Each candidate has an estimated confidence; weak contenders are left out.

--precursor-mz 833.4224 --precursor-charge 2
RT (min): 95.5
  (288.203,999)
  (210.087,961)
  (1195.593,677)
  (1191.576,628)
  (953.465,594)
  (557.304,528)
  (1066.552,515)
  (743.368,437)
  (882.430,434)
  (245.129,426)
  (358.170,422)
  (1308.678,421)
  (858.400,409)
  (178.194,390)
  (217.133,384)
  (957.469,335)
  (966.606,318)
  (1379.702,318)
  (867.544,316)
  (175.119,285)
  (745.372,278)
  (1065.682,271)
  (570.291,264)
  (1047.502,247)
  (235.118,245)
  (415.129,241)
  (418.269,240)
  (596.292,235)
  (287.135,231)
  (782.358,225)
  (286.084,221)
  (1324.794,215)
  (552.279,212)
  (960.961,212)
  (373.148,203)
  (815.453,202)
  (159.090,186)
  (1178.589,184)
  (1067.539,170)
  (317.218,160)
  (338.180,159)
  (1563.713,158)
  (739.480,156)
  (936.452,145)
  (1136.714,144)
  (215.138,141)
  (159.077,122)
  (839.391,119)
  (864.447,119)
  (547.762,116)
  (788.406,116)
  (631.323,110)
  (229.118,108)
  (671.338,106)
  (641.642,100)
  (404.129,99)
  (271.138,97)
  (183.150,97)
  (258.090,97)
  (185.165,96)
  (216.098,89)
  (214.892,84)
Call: SAQALELAHMLYYR, 0.99
Mods: none
Formula: C75H116N20O21S
Calculated mass: 1664.8345 Da
Precursor mass error: -2.5 ppm
From protein: Transmembrane protein 143 (TMEM143, Q96AN5)
Protein positions: 332-345
Stretches of unproven order: S1-A2, M10-Y12
Labelled peaks:
  (288.203,999) "?"
  (210.087,961) "?"
  (1195.593,677) "y9"
  (1191.576,628) "?"
  (953.465,594) "y7"
  (557.304,528) "?"
  (1066.552,515) "y8"
  (743.368,437) "?"
  (882.430,434) "y6"
  (245.129,426) "?"
  (358.170,422) "b4"
  (1308.678,421) "y10"
  (858.400,409) "?"
  (178.194,390) "?"
  (217.133,384) "?"
  (957.469,335) "?"
  (966.606,318) "?"
  (1379.702,318) "y11"
  (867.544,316) "?"
  (175.119,285) "y1"
  (745.372,278) "y5"
  (1065.682,271) "?"
  (570.291,264) "?"
  (1047.502,247) "?"
  (235.118,245) "?"
  (415.129,241) "?"
  (418.269,240) "?"
  (596.292,235) "?"
  (287.135,231) "b3"
  (782.358,225) "?"
  (286.084,221) "?"
  (1324.794,215) "?"
  (552.279,212) "?"
  (960.961,212) "?"
  (373.148,203) "?"
  (815.453,202) "?"
  (159.090,186) "?"
  (1178.589,184) "?"
  (1067.539,170) "?"
  (317.218,160) "?"
  (338.180,159) "y2"
  (1563.713,158) "?"
  (739.480,156) "?"
  (936.452,145) "?"
  (1136.714,144) "?"
  (215.138,141) "?"
  (159.077,122) "b2"
  (839.391,119) "?"
  (864.447,119) "?"
  (547.762,116) "?"
  (788.406,116) "?"
  (631.323,110) "?"
  (229.118,108) "?"
  (671.338,106) "?"
  (641.642,100) "?"
  (404.129,99) "?"
  (271.138,97) "AQA internal"
  (183.150,97) "?"
  (258.090,97) "?"
  (185.165,96) "?"
  (216.098,89) "?"
  (214.892,84) "?"

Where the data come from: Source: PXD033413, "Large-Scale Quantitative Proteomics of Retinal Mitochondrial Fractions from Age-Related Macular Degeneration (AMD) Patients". The sample was taken from Homo sapiens. Sample conditions: material: retinal pigment epithelium, organelle-enriched fraction; clinical group: no AMD (Minnesota Grading System stage 1). The sample was digested using trypsin. Spectra from Orbitrap Fusion Lumos.